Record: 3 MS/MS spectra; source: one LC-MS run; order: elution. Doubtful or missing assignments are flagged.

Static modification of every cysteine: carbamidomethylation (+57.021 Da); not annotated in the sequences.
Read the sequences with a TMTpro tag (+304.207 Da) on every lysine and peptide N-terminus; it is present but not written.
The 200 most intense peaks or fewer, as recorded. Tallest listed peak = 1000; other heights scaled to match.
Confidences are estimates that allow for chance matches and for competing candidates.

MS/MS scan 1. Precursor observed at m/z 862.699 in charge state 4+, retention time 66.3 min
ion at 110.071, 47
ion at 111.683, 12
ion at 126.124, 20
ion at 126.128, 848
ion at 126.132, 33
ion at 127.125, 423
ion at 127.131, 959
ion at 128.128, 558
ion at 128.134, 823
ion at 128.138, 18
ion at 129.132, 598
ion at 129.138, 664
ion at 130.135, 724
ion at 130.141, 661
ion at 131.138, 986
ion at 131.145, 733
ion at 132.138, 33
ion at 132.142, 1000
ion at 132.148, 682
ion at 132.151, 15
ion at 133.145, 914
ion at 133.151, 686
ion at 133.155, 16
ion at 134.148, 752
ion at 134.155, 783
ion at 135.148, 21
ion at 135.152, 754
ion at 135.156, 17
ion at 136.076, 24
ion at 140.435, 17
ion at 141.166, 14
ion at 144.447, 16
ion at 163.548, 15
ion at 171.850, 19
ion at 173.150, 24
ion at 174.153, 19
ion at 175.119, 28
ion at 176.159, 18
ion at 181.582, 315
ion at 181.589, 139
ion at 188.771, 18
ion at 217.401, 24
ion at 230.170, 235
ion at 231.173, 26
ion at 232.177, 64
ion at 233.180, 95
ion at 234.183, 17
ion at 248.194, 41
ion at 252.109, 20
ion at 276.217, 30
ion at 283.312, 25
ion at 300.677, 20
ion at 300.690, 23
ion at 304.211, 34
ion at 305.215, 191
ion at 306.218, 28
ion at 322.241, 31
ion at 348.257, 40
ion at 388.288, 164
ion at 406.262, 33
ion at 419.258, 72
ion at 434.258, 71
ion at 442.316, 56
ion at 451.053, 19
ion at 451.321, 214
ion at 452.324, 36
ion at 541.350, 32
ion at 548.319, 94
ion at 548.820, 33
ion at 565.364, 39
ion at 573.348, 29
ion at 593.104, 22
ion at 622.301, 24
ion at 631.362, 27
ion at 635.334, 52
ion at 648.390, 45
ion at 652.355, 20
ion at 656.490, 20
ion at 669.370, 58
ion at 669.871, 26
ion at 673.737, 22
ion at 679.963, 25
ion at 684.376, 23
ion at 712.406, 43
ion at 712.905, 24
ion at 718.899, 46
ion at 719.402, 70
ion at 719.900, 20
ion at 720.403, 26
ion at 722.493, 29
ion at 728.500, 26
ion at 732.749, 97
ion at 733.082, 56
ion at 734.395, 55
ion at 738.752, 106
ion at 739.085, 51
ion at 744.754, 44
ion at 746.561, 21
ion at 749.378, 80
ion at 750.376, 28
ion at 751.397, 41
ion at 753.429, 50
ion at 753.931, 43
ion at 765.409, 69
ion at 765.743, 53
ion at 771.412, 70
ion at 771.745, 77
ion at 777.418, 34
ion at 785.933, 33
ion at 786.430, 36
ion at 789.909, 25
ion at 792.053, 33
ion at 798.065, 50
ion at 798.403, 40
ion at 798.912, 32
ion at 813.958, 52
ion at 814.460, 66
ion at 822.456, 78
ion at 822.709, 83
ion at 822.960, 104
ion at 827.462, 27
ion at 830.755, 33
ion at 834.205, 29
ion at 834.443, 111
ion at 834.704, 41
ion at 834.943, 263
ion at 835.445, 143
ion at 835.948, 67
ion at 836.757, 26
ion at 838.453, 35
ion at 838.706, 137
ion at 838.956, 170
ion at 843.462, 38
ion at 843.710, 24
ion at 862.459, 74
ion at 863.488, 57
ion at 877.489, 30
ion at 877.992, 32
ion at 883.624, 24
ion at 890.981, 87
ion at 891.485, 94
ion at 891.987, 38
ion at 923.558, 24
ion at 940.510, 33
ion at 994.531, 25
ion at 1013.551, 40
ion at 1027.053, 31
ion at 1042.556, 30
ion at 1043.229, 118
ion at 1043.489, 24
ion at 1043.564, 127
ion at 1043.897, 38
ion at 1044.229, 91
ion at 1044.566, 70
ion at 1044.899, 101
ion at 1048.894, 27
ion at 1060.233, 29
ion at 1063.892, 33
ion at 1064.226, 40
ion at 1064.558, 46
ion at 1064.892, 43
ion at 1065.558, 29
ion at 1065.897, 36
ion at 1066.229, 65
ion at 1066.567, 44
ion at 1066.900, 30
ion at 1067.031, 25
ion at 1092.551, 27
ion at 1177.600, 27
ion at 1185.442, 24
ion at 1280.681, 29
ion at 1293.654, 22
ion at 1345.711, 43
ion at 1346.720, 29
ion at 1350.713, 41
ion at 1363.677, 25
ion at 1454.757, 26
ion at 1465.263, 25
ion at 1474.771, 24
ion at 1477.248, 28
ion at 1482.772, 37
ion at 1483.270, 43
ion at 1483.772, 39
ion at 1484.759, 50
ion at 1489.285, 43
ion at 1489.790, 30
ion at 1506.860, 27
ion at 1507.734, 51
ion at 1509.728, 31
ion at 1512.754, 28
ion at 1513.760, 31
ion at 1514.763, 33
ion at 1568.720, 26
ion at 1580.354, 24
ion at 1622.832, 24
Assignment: NSENIKEEDIPT(+79.97)EDM(+15.99)DKK, 90%
Elemental formula: C119[13C]28H244N27[15N]8O53PS
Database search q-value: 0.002
Protein: Uncharacterized protein (PF3D7_1470300, Q8IKD5)
Stretches of unproven order: S2-E3, I5-E7, E8-D9, P11-D14, M15-D16
Ion assignments: tag reporter 126.124; tag reporter 126.128; tag reporter 126.132; tag reporter 127.125; tag reporter 127.131; tag reporter 128.128; tag reporter 128.134; tag reporter 128.138; tag reporter 129.132; tag reporter 129.138; tag reporter 130.135; tag reporter 130.141; tag reporter 131.138; tag reporter 131.145; tag reporter 132.138; tag reporter 132.142; tag reporter 132.148; tag reporter 132.151; tag reporter 133.145; tag reporter 133.151; tag reporter 133.155; tag reporter 134.148; tag reporter 134.155; tag reporter 135.148; tag reporter 135.152; tag reporter 135.156; whole tag 305.215; whole tag isotope 306.218; b1+ 419.258; y2++ 442.316; y1+ 451.321; y1+ isotope 452.324; y4-CH4SO++ 541.350; y4++ 573.348; b3+ 635.334; b7++ 712.406; b7++ isotope 712.905; b4+ 749.378; b4+ isotope 750.376; b9++ 834.443; y2+ 883.624; b10++ 890.981; b10++ isotope 891.485; b10++ 2nd isotope 891.987

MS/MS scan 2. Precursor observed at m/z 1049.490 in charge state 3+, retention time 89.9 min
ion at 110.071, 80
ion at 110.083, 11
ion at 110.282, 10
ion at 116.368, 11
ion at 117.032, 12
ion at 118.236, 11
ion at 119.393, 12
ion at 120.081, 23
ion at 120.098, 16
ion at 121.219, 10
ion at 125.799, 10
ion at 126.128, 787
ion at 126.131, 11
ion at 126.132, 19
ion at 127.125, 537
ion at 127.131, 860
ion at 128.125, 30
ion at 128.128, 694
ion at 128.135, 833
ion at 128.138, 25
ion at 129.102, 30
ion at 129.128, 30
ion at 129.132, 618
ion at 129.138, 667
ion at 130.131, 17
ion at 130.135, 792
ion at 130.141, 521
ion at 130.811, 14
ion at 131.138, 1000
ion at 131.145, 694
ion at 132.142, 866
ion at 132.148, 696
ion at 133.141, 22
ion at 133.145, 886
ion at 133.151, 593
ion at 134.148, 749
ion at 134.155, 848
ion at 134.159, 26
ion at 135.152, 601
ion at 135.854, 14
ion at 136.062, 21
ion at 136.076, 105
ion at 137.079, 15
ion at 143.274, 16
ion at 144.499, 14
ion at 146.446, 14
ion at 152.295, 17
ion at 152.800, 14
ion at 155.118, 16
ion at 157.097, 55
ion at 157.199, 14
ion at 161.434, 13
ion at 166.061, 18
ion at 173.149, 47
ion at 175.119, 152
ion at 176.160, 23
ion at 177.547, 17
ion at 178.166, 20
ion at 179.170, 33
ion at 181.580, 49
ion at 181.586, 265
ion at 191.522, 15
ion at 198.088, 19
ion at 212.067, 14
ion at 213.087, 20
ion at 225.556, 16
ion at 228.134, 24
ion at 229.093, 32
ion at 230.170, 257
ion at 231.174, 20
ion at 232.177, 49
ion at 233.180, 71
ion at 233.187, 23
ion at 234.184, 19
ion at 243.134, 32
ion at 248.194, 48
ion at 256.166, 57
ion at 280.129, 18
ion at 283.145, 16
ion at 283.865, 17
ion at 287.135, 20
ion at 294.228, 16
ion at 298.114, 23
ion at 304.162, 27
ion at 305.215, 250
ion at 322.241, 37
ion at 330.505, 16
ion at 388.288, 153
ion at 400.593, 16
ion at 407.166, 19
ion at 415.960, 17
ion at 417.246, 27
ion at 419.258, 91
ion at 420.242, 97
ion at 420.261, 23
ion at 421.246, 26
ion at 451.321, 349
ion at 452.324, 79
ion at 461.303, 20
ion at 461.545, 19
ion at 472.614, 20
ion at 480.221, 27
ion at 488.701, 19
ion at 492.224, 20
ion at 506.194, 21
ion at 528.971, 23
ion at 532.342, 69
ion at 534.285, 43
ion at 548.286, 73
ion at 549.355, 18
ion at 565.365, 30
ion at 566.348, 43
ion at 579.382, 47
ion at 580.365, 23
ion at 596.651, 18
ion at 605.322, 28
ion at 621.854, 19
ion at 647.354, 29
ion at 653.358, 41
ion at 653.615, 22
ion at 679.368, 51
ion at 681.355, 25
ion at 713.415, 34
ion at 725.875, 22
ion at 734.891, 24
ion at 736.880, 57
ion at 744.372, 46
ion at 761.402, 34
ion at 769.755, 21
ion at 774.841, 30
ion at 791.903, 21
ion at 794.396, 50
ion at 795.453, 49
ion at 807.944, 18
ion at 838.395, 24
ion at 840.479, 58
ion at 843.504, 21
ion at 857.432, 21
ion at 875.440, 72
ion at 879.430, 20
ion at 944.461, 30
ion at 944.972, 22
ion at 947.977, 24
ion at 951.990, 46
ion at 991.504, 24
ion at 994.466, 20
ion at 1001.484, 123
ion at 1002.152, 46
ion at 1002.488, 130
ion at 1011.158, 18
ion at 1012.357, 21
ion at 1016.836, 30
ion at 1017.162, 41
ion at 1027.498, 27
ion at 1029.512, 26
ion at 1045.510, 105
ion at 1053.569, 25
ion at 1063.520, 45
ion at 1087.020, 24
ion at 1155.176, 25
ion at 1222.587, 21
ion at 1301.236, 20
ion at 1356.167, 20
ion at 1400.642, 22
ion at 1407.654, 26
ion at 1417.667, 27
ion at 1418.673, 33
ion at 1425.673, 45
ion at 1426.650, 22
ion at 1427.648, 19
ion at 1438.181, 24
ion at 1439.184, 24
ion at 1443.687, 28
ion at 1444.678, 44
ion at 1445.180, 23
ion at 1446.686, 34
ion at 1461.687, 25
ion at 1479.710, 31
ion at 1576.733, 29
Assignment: DNFKEDDDSTLDTS(+79.97)NNVMLER, 65%; alternatively DNFKEDDDS(+79.97)TLDTSNNVMLER, 15%; alternatively DNFKEDDDST(+79.97)LDTSNNVMLER, 15%
Protein: Palmitoyltransferase (PF3D7_0528400, Q8I3I3)
Ion assignments for the first candidate: imm F 120.081; tag reporter 126.128; tag reporter 126.131; tag reporter 126.132; tag reporter 127.125; tag reporter 127.131; tag reporter 128.125; tag reporter 128.128; tag reporter 128.135; tag reporter 128.138; tag reporter 129.128; tag reporter 129.132; tag reporter 129.138; tag reporter 130.131; tag reporter 130.135; tag reporter 130.141; tag reporter 131.138; tag reporter 131.145; tag reporter 132.142; tag reporter 132.148; tag reporter 133.141; tag reporter 133.145; tag reporter 133.151; tag reporter 134.148; tag reporter 134.155; tag reporter 134.159; tag reporter 135.152; y1+ 175.119; y2-NH3+ 287.135; y2+ 304.162; whole tag 305.215; y3+ 417.246; b1+ 420.242; b1+ isotope 421.246; b2+ 534.285; y4+ 548.286; b5++ 621.854; y5+ 647.354; a3+ 653.358; b6++ 679.368; b3+ 681.355; b7++ 736.880; y6-NH3+ 744.372; y6+ 761.402; b8++ 794.396; y7-H2O+ 857.432; y7+ 875.440; b10-H2O++ 879.430; y8-H3PO4+ 944.461; b12++ 1002.488; prec-H3PO4+++ 1016.836; prec-H3PO4+++ isotope 1017.162; y9-H3PO4+ 1045.510; y14-H3PO4+ 1576.733

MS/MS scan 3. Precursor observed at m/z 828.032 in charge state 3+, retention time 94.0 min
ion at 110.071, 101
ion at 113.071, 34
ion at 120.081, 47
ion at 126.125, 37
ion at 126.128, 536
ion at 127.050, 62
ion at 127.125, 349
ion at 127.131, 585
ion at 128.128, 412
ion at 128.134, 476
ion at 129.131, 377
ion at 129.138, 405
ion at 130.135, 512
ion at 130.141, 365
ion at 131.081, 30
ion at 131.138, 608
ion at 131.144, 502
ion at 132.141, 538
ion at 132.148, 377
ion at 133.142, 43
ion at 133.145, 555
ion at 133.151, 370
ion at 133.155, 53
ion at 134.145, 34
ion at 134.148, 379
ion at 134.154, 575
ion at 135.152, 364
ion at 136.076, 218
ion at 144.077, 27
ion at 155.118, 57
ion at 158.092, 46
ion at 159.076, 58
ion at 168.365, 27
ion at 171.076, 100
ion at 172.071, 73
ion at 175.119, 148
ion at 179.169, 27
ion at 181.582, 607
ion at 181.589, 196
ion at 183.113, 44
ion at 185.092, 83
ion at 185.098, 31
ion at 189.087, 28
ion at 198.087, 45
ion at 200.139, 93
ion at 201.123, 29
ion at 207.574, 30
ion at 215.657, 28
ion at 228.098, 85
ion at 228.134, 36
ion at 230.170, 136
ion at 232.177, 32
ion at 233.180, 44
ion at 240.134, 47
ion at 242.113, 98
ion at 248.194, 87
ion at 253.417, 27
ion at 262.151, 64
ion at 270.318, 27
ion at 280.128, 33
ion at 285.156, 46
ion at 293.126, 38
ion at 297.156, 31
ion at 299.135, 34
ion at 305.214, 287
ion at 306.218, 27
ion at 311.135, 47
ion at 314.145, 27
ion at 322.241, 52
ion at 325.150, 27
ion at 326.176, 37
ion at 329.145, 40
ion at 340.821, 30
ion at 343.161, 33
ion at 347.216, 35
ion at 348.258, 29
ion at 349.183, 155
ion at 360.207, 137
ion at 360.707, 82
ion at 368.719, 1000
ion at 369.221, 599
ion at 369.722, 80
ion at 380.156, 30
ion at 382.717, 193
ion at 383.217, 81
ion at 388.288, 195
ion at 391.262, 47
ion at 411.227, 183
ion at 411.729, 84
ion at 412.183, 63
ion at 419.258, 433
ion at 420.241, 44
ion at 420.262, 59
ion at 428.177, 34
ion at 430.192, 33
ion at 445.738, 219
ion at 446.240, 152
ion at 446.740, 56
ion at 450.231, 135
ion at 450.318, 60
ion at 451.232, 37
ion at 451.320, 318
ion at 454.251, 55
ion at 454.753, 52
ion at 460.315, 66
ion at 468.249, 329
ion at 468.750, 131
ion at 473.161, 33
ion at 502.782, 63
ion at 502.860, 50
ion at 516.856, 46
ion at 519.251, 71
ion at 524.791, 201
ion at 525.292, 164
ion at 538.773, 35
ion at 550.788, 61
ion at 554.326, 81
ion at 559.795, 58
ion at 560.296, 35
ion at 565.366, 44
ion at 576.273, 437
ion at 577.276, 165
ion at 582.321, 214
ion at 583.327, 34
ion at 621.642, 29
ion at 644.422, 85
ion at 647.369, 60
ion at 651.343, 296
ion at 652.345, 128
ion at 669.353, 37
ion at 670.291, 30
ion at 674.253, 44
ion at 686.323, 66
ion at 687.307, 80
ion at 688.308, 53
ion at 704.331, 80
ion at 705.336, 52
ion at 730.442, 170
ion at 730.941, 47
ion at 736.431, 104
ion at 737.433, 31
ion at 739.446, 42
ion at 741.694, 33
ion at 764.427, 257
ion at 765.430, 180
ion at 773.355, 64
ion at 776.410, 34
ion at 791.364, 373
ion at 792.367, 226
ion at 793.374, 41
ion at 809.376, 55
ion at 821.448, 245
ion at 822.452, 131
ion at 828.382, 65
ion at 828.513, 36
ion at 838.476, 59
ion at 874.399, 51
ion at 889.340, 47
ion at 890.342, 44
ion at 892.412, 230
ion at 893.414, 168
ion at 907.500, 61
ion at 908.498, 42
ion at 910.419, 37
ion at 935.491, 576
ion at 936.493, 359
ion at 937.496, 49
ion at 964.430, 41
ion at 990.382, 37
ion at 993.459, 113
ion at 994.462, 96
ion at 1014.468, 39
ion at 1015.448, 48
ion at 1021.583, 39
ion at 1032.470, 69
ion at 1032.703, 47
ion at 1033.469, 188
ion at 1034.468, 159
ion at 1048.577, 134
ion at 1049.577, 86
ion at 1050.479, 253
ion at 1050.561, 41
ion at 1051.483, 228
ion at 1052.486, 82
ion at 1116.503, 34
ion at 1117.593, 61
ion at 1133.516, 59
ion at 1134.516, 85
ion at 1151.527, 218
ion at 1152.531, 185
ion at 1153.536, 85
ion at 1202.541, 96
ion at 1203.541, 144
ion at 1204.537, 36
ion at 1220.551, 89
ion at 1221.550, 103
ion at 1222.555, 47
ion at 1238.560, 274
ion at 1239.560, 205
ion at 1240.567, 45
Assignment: NYS(+79.97)LGNLSTGTTSQGS(+79.97)TSSR, 95%
Elemental formula: C88[13C]7H159N27[15N]2O44P2
Protein: Uncharacterized protein (PF3D7_0702500, Q8IC42)
Stretches of unproven order: S3-N6, L7-T11, S13-Q14, G15-S16
Ion assignments: tag reporter 126.125; tag reporter 126.128; tag reporter 127.125; tag reporter 127.131; tag reporter 128.128; tag reporter 128.134; tag reporter 129.131; tag reporter 129.138; tag reporter 130.135; tag reporter 130.141; int TG-CO 131.081; tag reporter 131.138; tag reporter 131.144; tag reporter 132.141; tag reporter 132.148; tag reporter 133.142; tag reporter 133.145; tag reporter 133.151; tag reporter 133.155; tag reporter 134.145; tag reporter 134.148; tag reporter 134.154; tag reporter 135.152; imm Y 136.076; int GN-CO 144.077; y1-NH3+ 158.092; int TG 159.076; int ST-H2O 171.076; int GN 172.071; y1+ 175.119; int LS-H2O 183.113; int ST 189.087; int NL-CO 200.139; int LS 201.123; int NL 228.134; y2+ 262.151; int LGN 285.156; whole tag 305.214; whole tag isotope 306.218; y3+ 349.183; a1+ 391.262; b1+ 419.258; b1+ isotope 420.262; y4+ 450.231; y4+ isotope 451.232; y5-H3PO4+ 519.251; a2+ 554.326; y6-H3PO4+ 576.273; y6-H3PO4+ isotope 577.276; b2+ 582.321; b2+ isotope 583.327; b3-H3PO4+ 651.343; b3-H3PO4+ isotope 652.345; y6+ 674.253; y7-H3PO4+ 704.331; y7-H3PO4+ isotope 705.336; b4-H3PO4+ 764.427; b4-H3PO4+ isotope 765.430; y8-H3PO4+ 791.364; y8-H3PO4+ isotope 792.367; y8-H3PO4+ 2nd isotope 793.374; b5-H3PO4+ 821.448; b5-H3PO4+ isotope 822.452; y8+ 889.340; y8+ isotope 890.342; y9-H3PO4+ 892.412; y9-H3PO4+ isotope 893.414; b6-H3PO4+ 935.491; b6-H3PO4+ isotope 936.493; b6-H3PO4+ 2nd isotope 937.496; y9+ 990.382; y10-H3PO4+ 993.459; y10-H3PO4+ isotope 994.462; b6+ 1033.469; b6+ isotope 1034.468; b7-H3PO4+ 1048.577; b7-H3PO4+ isotope 1049.577; y11-H3PO4+ 1050.479; y11-H3PO4+ isotope 1051.483; y11-H3PO4+ 2nd isotope 1052.486; y12-H3PO4+ 1151.527; y12-H3PO4+ isotope 1152.531; y12-H3PO4+ 2nd isotope 1153.536; y13-H3PO4+ 1238.560; y13-H3PO4+ isotope 1239.560; y13-H3PO4+ 2nd isotope 1240.567

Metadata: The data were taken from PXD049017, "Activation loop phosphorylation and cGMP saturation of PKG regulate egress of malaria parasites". The material is from Plasmodium falciparum 3D7. Recorded for this sample: strain: 3D7; material: schizonts; treatment: compound 2 for 2 h then washout for 15 min; extract: phosphopeptides (SMOAC TiO2 and Fe-NTA), high pH reversed-phase fraction; tmt mix: PKG-GFP control, pkg T695A and pkg T695E lines (rapamycin treated), 3 biological x 2 technical replicates; fraction: 4. Peptides were produced with trypsin as the protease. Setup: Orbitrap Eclipse, HCD.